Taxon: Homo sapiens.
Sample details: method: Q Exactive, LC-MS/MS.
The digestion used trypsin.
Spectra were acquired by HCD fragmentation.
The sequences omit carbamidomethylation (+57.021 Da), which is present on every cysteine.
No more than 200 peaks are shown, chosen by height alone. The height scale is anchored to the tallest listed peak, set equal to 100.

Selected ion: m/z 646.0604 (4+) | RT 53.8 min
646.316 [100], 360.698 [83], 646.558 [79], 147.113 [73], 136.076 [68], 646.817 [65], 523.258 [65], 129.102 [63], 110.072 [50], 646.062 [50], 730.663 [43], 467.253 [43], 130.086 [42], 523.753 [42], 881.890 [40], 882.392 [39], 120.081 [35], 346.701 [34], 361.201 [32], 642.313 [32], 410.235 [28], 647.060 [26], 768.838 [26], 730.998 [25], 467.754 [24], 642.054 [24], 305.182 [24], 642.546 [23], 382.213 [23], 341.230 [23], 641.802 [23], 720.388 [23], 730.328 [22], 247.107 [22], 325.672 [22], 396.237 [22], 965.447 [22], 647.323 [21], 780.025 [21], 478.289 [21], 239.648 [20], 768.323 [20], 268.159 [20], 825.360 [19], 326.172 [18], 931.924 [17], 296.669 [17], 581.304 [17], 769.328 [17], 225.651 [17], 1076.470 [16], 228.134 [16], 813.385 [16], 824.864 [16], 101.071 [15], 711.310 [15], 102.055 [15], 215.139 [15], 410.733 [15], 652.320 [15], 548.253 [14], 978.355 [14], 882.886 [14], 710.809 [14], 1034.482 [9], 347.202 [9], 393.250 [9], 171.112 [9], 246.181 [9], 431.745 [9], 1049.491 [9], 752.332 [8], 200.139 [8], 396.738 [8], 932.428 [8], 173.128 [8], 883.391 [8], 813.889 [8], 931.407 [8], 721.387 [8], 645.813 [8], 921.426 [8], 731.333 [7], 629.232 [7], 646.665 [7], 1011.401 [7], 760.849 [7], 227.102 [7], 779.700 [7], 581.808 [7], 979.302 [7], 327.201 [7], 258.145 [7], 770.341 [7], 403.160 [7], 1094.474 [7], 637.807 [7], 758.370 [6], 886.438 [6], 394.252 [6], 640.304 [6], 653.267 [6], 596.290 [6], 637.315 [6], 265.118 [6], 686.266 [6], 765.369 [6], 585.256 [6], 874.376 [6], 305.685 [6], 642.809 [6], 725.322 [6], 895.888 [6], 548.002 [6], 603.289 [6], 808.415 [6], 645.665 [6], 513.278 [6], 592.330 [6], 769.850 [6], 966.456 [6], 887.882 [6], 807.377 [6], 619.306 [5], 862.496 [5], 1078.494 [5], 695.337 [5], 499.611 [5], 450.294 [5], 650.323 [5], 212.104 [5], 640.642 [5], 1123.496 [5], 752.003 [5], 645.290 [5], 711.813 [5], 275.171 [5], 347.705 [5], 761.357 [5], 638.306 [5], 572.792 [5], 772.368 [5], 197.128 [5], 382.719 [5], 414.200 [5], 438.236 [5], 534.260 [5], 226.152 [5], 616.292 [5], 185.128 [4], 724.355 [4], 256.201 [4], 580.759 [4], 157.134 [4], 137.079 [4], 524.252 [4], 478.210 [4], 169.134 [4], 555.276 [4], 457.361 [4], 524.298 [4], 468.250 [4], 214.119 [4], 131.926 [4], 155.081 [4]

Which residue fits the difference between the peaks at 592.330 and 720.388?
Spacing 128.058 -> glutamine (Q), residue mass 128.059.

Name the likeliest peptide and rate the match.
RLAHGGQVNLDMEDHRDEDFVK
Est. probability: 0.99
Could also be: -

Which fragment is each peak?
101.071 -> immonium Q; 102.055 -> immonium E; 110.072 -> immonium H; 120.081 -> immonium F; 129.102 -> y1-H2O; 130.086 -> y1-NH3; 147.113 -> y1; 157.134 -> internal LA-CO; 185.128 -> internal LA; 197.128 -> y3++; 200.139 -> internal QV-CO; 214.119 -> internal VN; 228.134 -> internal QV; 239.648 -> b4++; 246.181 -> y2; 268.159 -> b5++; 296.669 -> b6++; 327.201 -> internal VNL; 341.230 -> b3; 360.698 -> b7++; 361.201 -> b7++ M+1; 393.250 -> y3; 410.235 -> b8++; 410.733 -> b8++ M+1; 450.294 -> a4; 467.253 -> b9++; 467.754 -> b9++ M+1; 478.289 -> b4; 523.258 -> y8++; 572.792 -> b11-NH3++; 581.304 -> b11++; 581.808 -> b11++ M+1; 592.330 -> b6; 619.306 -> y5-H2O; 637.315 -> y5; 641.802 -> prec-NH3++++; 642.054 -> prec-NH3++++ M+1; 646.062 -> prec++++; 646.316 -> prec++++ M+1; 710.809 -> y11++; 711.310 -> y11++ M+1; 711.813 -> y11++ M+2; 720.388 -> b7; 721.387 -> b7 M+1; 730.328 -> b19+++; 730.663 -> b19+++ M+1; 730.998 -> b19+++ M+2; 731.333 -> b19+++ M+3; 768.323 -> y12++; 824.864 -> y13++; 825.360 -> y13++ M+1; 881.890 -> y14++; 882.392 -> y14++ M+1; 882.886 -> y14++ M+2; 883.391 -> y14++ M+3; 931.407 -> y15++

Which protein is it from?
NSFL1 cofactor p47 (NSFL1C, Q9UNZ2), residues 224 to 245.

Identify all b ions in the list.
b3, b4, b5, b6, b7, b8, b9, b11 and b19.

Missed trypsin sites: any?
It contains 2, located after R1 and R16.